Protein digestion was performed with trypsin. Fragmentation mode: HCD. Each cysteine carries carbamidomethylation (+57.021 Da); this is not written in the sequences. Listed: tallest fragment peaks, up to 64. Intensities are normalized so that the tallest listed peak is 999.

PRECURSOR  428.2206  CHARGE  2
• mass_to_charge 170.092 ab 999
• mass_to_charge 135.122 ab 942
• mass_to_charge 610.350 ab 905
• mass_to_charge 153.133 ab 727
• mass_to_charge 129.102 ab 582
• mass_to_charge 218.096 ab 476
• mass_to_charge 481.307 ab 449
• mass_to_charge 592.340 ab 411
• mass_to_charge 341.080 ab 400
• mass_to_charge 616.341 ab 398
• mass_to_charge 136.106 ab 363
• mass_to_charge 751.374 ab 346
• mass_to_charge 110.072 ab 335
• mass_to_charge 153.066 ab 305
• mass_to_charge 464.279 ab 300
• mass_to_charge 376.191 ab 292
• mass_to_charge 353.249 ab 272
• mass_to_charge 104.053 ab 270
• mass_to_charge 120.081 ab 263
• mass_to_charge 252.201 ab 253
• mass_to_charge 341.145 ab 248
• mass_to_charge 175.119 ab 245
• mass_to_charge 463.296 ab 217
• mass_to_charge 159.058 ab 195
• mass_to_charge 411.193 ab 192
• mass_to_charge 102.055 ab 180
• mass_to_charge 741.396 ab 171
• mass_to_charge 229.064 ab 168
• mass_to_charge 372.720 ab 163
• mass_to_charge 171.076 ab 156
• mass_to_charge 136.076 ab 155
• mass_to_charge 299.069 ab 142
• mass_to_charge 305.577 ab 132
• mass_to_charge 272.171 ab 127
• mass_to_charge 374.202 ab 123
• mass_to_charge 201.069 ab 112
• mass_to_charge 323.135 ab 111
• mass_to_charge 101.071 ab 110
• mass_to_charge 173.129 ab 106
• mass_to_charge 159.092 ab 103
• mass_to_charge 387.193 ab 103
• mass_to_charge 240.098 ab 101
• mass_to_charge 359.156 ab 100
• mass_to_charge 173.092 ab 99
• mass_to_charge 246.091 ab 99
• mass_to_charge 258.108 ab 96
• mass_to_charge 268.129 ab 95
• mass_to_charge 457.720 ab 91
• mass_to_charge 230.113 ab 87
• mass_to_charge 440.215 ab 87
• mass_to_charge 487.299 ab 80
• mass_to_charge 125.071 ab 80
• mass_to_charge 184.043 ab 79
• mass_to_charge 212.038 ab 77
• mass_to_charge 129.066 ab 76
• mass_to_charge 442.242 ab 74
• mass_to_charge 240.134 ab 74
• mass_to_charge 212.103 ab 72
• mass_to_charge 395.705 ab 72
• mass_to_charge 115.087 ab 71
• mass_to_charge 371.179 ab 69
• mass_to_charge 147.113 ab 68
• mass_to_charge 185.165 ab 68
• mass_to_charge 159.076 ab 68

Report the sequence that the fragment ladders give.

For the precursor at m/z 428.2206 in charge state 2+, the neutral mass is 854.427 Da.

The y-ion series, read from the C-terminus, with a start of 19.018 (water plus a proton):
y1 153.133: +134.115 = K(+6.02)
y2 252.201: +99.068 = V
y3 353.249: +101.048 = T
y4 481.307: +128.058 = Q
y5 610.350: +129.043 = E
y6 741.396: +131.046 = M
Last y ion to whole peptide (MH+): 114.04 = N

The peptide that matches is NMEQTVK[Label:13C(6)], with a calculated mass of 854.426 Da.

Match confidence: 0.99
Identified fragments:
immonium Q: 101.071
immonium E: 102.055
immonium M: 104.053
y1-H2O: 135.122
y1-NH3: 136.106
y1: 153.133
a2: 218.096
b2-NH3: 229.064
b2: 246.091
y2: 252.201
internal-EQT-H2O: 341.145
y3: 353.249
internal-EQT: 359.156
y4-H2O: 463.296
y4-NH3: 464.279
y4: 481.307
y5-H2O: 592.340
y5: 610.350
y6: 741.396